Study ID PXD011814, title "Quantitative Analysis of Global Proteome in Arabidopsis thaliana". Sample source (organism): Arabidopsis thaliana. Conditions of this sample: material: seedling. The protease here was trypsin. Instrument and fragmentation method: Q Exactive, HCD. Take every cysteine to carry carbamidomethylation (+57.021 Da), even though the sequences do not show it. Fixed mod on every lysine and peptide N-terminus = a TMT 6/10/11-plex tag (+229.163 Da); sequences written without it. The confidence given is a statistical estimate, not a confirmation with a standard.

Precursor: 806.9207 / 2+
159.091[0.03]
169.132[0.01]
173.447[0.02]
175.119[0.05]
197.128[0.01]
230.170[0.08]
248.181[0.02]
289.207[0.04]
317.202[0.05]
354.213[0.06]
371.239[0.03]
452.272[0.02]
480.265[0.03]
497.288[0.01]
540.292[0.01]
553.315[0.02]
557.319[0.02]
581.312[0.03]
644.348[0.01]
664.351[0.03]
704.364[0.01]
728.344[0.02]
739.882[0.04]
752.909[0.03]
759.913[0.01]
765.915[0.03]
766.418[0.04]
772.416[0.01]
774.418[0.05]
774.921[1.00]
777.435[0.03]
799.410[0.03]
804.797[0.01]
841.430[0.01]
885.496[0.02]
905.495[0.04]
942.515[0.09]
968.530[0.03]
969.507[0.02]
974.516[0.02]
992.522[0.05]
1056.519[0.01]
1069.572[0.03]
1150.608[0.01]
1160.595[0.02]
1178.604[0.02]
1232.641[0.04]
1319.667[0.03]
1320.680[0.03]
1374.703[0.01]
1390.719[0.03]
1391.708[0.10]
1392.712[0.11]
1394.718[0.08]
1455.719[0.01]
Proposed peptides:
1. SYTM(+15.99)LQSWPVR 99%
Calculated monoisotopic mass: 1611.8282 Da | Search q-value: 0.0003 | Order not shown by the fragments: P9-V10
Interpreted peaks: 774.921: precursor-CH4SO²⁺; 230.170: whole tag; 354.213: y3-NH3; 175.119: y1; 992.522: b7-CH4SO; 317.202: b1; 289.207: a1; 1232.641: y10-CH4SO; 905.495: b6-CH4SO; 371.239: y3; 159.091: W immonium; 664.351: b4-CH4SO; 1069.572: y9-CH4SO; 777.435: b5-CH4SO; 581.312: b3; 968.530: y8-CH4SO; 480.265: b2; 452.272: a2; 885.496: y7; 553.315: a3; 1178.604: b8-CH4SO; 557.319: y4; 728.344: b4; 772.416: y6; 540.292: y4-NH3; 1056.519: b7; 841.430: b5; 644.348: y5